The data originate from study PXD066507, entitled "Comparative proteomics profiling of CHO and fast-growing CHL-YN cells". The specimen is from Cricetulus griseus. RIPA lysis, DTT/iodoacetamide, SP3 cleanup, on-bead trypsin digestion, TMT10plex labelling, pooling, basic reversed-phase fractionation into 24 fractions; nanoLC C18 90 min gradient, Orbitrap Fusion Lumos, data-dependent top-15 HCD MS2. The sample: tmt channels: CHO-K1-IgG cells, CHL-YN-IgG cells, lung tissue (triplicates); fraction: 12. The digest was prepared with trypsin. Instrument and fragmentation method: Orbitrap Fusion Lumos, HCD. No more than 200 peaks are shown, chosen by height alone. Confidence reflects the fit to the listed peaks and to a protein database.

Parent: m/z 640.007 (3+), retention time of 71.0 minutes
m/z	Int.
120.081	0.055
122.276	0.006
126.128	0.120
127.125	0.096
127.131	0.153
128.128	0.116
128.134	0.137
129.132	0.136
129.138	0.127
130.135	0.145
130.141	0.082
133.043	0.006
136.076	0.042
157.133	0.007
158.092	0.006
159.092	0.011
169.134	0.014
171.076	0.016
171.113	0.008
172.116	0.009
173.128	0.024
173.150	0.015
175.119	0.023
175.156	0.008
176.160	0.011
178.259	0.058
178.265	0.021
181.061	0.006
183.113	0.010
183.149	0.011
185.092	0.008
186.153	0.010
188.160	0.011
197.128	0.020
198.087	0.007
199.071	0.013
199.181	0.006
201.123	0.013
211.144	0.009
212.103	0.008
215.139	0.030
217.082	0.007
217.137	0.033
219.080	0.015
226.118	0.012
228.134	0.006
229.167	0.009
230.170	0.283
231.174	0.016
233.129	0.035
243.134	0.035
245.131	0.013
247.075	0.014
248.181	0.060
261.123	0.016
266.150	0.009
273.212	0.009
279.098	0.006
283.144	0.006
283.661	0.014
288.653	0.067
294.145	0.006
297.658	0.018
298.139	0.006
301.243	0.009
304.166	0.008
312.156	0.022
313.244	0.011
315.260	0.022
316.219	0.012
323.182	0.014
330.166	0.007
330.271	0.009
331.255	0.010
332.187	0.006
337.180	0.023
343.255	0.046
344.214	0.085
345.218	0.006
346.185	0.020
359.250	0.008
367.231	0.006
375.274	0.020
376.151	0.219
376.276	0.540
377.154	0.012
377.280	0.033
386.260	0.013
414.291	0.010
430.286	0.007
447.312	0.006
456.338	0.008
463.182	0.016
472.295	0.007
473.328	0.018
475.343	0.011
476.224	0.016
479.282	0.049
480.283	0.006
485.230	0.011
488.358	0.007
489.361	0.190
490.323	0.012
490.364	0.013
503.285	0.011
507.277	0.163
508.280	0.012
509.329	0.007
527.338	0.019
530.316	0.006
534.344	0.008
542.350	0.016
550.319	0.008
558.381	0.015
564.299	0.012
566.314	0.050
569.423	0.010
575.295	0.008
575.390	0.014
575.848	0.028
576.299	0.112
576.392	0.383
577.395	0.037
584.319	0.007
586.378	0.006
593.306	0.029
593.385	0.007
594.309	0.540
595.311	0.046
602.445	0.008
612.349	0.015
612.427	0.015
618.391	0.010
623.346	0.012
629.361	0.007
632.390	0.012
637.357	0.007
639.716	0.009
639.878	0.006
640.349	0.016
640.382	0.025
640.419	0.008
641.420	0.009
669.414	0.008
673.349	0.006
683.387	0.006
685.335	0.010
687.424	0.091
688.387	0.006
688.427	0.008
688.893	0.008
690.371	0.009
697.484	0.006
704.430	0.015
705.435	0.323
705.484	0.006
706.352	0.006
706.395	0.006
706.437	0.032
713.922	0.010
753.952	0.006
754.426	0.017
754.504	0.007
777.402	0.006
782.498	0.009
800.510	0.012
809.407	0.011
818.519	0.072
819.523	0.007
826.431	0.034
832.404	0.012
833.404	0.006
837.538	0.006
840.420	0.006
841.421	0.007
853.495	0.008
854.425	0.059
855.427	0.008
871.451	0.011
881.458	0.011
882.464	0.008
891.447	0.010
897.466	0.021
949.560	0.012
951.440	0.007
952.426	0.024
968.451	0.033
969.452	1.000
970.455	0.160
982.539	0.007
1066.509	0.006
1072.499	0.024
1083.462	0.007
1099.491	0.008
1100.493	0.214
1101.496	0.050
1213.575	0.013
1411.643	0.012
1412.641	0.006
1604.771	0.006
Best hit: (tmt)-NYSPYDMLESIK(tmt)
Assignment confidence: near certain, 99%
Close rivals: none close
Formula: C81[13C]8H138N16[15N]2O26S
Theoretical neutral mass: 1916.9959 Da
Matched intensity: 80%
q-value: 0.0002
From protein: Annexin (Anxa2, A0A8C2QG32)
Location: 234-245
Measured neutral mass: 1916.999 Da
Order not fixed by the main ion series: P4-Y5
Ions assigned: 126.13 (tag reporter), 127.13 (tag reporter), 127.13 (tag reporter), 128.13 (tag reporter), 128.13 (tag reporter), 129.13 (tag reporter), 129.14 (tag reporter), 130.14 (tag reporter), 130.14 (tag reporter), 136.08 (imm. Y), 173.13 (internal SI-CO), 183.11 (internal SI-H2O), 185.09 (internal SP), 199.07 (internal ES-H2O), 201.12 (internal SI), 215.14 (internal LE-CO), 217.08 (internal ES), 217.14 (internal ML-CO), 219.08 (internal DM-CO), 230.17 (tag ion), 231.17 (tag ion iso1), 233.13 (internal PY-CO), 243.13 (internal LE), 245.13 (internal ML), 247.08 (internal DM), 261.12 (internal PY), 279.10 (internal YD), 312.16 (internal LES-H2O), 316.22 (a(1)), 330.17 (internal LES), 344.21 (b(1)), 345.22 (b(1) iso1), 359.25 (y(1)-NH3), 376.15 (internal PYD), 376.28 (y(1)), 377.15 (internal PYD iso1), 377.28 (y(1) iso1), 463.18 (internal SPYD), 479.28 (a(2)), 480.28 (a(2) iso1), 489.36 (y(2)), 490.36 (y(2) iso1), 507.28 (b(2)), 508.28 (b(2) iso1), 558.38 (y(3)-H2O), 566.31 (a(3)), 576.30 (b(3)-H2O), 576.39 (y(3)), 577.40 (y(3) iso1), 594.31 (b(3)), 595.31 (b(3) iso1), 673.35 (b(4)-H2O), 687.42 (y(4)-H2O), 688.43 (y(4)-H2O iso1), 705.44 (y(4)), 800.51 (y(5)-H2O), 818.52 (y(5)), 819.52 (y(5) iso1), 826.43 (a(5)), 854.43 (b(5)), 855.43 (b(5) iso1), 949.56 (y(6)), 951.44 (b(6)-H2O), 952.43 (b(6)-NH3), 969.45 (b(6)), 970.46 (b(6) iso1), 1072.50 (a(7)), 1083.46 (b(7)-NH3), 1100.49 (b(7)), 1101.50 (b(7) iso1), 1213.58 (b(8)), 1411.64 (b(10)-H2O), 1412.64 (b(10)-H2O iso1)